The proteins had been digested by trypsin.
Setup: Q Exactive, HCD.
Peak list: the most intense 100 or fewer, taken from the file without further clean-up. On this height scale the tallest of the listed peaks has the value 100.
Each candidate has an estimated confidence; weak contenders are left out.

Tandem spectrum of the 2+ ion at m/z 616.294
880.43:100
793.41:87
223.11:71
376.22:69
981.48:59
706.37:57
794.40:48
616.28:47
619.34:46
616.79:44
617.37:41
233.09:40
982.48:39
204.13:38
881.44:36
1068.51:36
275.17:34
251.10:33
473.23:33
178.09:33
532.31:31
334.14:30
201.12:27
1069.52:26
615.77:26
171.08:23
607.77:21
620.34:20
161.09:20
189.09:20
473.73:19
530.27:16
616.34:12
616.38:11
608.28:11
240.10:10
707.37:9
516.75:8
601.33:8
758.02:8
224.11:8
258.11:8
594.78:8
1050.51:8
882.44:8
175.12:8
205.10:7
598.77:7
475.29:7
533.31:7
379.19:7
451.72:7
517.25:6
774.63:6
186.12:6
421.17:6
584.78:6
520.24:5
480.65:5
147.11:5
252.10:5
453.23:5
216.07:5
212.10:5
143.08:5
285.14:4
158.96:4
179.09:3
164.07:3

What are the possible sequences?
YSTSSSSGVTAGK
Confidence in the match: 0.99
Other possibilities: none in contention

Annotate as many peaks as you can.
mz,ion
147.11,y1
161.09,int. ST-CO
171.08,int. ST-H2O
186.12,y2-H2O
189.09,int. ST
201.12,int. VT
204.13,y2
223.11,a2
224.11,a2 iso1
233.09,b2-H2O
251.10,b2
252.10,b2 iso1
275.17,y3
334.14,b3-H2O
376.22,y4
421.17,b4-H2O
475.29,y5
532.31,y6
533.31,y6 iso1
601.33,y7-H2O
607.77,precursor-NH3++
608.28,precursor-NH3++ iso1
619.34,y7
620.34,y7 iso1
706.37,y8
707.37,y8 iso1
793.41,y9
794.40,y9 iso1
880.43,y10
881.44,y10 iso1
882.44,y10 iso2
981.48,y11
982.48,y11 iso1
1050.51,y12-H2O
1068.51,y12
1069.52,y12 iso1

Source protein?
MICOS complex subunit Mic60 (Immt, Q3KR86), residues 33 to 45.

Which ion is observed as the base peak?
Assignment for m/z 880.43: y10, i.e. the last 10 residues (SSSSGVTAGK), charge 1+.

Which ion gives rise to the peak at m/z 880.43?
The identity of the m/z 880.43 peak is y10: the last 10 residues (SSSSGVTAGK), charge 1+.

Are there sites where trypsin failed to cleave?
The peptide contains none.